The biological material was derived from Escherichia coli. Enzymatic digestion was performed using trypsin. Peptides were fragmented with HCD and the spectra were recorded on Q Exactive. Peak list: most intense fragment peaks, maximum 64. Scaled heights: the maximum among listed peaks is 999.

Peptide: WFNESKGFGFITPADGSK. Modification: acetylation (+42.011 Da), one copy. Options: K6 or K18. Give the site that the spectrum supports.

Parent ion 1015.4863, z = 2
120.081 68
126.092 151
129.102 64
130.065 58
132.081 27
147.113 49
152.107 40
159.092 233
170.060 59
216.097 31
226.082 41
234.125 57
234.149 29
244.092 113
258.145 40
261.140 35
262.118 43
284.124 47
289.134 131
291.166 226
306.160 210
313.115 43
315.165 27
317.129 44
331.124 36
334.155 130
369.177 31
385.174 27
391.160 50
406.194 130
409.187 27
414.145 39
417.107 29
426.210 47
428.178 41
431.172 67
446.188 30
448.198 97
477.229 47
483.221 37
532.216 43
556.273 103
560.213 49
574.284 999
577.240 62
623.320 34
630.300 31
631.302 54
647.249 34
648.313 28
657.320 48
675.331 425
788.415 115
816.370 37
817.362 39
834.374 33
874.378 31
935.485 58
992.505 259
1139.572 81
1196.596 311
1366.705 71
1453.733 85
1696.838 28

The modification is located at K6, i.e. WFNESK[+42.0106]GFGFITPADGSK. Placement on K6 fits y(6) at 574.284, y(10) at 992.505 and y(12) at 1196.596; placement on K18 does not.

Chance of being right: 90%
Peak labels:
120.081 → F immonium
126.092 → K(ac)-NH3 immonium
129.102 → y(1)-H2O
147.113 → y(1)
159.092 → W immonium
216.097 → internal-NE-CO
226.082 → internal-NE-H2O
234.125 → internal-FN-CO
244.092 → internal-NE
258.145 → internal-SK[+42.0106]
262.118 → internal-FN
284.124 → internal-PAD
291.166 → y(3)
306.160 → a(2)
313.115 → internal-NES-H2O
315.165 → internal-SK[+42.0106]G
331.124 → internal-NES
334.155 → b(2)
385.174 → internal-TPAD
391.160 → internal-FNE
406.194 → y(4)
409.187 → internal-GFGF
428.178 → internal-PADGS
431.172 → b(3)-NH3
448.198 → b(3)
477.229 → y(5)
556.273 → y(6)-H2O
560.213 → b(4)-NH3
574.284 → y(6)
577.240 → b(4)
647.249 → b(5)-NH3
657.320 → y(7)-H2O
675.331 → y(7)
788.415 → y(8)
816.370 → b(6)-H2O
834.374 → b(6)
874.378 → b(7)-NH3
935.485 → y(9)
992.505 → y(10)
1139.572 → y(11)
1196.596 → y(12)
1366.705 → y(13)
1453.733 → y(14)